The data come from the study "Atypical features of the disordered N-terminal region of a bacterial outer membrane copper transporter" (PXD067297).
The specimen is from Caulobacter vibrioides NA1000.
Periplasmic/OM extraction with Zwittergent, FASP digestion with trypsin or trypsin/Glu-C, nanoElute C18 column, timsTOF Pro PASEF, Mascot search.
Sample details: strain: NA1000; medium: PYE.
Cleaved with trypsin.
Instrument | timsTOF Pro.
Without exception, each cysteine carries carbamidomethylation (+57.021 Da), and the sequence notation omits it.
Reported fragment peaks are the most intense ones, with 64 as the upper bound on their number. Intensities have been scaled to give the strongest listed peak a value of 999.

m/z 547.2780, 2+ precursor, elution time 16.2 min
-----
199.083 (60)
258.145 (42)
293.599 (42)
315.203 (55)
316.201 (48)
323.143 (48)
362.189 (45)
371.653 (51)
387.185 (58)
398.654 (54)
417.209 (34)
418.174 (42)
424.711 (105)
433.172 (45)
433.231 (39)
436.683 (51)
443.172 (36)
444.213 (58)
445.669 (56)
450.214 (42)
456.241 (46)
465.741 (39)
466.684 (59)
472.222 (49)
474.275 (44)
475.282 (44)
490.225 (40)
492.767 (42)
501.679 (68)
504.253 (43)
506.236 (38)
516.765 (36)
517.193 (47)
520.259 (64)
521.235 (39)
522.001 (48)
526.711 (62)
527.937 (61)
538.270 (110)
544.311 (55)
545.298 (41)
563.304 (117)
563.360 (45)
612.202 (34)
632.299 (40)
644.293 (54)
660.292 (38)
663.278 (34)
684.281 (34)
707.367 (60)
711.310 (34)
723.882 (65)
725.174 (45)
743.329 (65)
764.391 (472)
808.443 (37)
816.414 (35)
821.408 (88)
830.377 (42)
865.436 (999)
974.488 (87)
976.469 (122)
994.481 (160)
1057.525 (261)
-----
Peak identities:
315.203: y3 +PAK
544.311: y5 +QT
707.367: y6 +Y
764.391: y7 +G
865.436: y8 +T
433.231: y8^2
994.481: y9 +E
387.185: b4
424.711: y8-NH3^2
976.469: y9-H2O
660.292: b6-H2O
538.270: precursor-H2O^2
490.225: internal YQTP
Match: VETGYQTPAK
Probability correct: 0.99
Elemental formula: C48H76N12O17; Monoisotopic mass: 1092.5451 Da; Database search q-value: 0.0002